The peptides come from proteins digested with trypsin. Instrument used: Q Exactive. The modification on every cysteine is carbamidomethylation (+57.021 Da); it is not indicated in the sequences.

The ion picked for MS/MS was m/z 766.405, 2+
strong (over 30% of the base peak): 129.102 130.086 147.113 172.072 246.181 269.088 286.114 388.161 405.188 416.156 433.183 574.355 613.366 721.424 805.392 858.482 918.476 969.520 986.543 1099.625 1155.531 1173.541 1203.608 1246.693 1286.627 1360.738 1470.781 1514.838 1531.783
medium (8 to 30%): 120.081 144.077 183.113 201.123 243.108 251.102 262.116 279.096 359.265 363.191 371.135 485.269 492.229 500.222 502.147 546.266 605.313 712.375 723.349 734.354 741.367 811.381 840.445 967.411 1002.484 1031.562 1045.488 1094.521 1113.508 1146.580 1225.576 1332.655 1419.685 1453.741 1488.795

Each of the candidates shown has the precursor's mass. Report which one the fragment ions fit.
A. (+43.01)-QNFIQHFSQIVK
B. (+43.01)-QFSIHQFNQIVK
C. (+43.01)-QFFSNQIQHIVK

(+43.01)-QNFIQHFSQIVK, candidate A. Matches among the b and y ions: 18 for A, 8 for B and 7 for C.

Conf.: strong
Peak annotations:
147.113 y1
246.181 y2
359.265 y3
574.355 y5
721.424 y6
858.482 y7
986.543 y8
1099.625 y9
1246.693 y10
1360.738 y11
172.072 b1
286.114 b2
433.183 b3
546.266 b4
811.381 b6
1045.488 b8
1173.541 b9
1286.627 b10
129.102 y1-H2O
130.086 y1-NH3
969.520 y8-NH3
269.088 b2-NH3
416.156 b3-NH3
1155.531 b9-H2O
144.077 a1
405.188 a3
262.116 int. NF
500.222 int. QHFS
120.081 imm. F